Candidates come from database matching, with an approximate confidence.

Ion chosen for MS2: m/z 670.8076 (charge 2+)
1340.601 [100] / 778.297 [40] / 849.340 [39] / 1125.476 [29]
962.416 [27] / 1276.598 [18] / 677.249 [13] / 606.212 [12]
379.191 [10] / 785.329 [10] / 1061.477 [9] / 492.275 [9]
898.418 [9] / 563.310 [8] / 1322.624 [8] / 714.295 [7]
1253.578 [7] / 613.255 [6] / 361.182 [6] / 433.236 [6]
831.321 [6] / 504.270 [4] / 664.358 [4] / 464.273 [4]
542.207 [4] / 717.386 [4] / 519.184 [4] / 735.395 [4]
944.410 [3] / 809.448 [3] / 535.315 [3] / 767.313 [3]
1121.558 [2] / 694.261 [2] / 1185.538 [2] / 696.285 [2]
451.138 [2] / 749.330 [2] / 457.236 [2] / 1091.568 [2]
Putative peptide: SKYLATASTM[Oxidation]DH
Match confidence: firm, 99%
PTMs: oxidation on M10
Molecular formula: C56H89N15O21S
Error: -5.3 ppm
Share of listed intensity explained: 87%
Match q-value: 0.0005
Order not shown by the fragments: T9-D11
Peaks accounted for: y4+ (519.184), y5+ +S (606.212), y6+ +A (677.249), y7+ +T (778.297), y8+ +A (849.340), y9+ +L (962.416), y10+ +Y (1125.476), y11+ +K (1253.578), b3+ +SKY (379.191), b4+ +L (492.275), b5+ +A (563.310), b6+ +T (664.358), b7+ +A (735.395), b11+ (1185.538), y5-CH4SO+ (542.207), y6-CH4SO+ (613.255), y7-CH4SO+ (714.295), y8-CH4SO+ (785.329), y8-H2O+ (831.321), y9-CH4SO+ (898.418), y9-H2O+ (944.410), y10-CH4SO+ (1061.477), b3-H2O+ (361.182), b7-H2O+ (717.386), a5+ (535.315), prec+ (1340.601), STM[Oxidation]D internal (451.138)

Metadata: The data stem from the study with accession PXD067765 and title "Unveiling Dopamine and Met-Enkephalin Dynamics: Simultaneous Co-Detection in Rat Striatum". Organism: Rattus norvegicus. The spectra come from peptides that were not subjected to protease digestion. Mass spectrometer used: timsTOF Pro 2.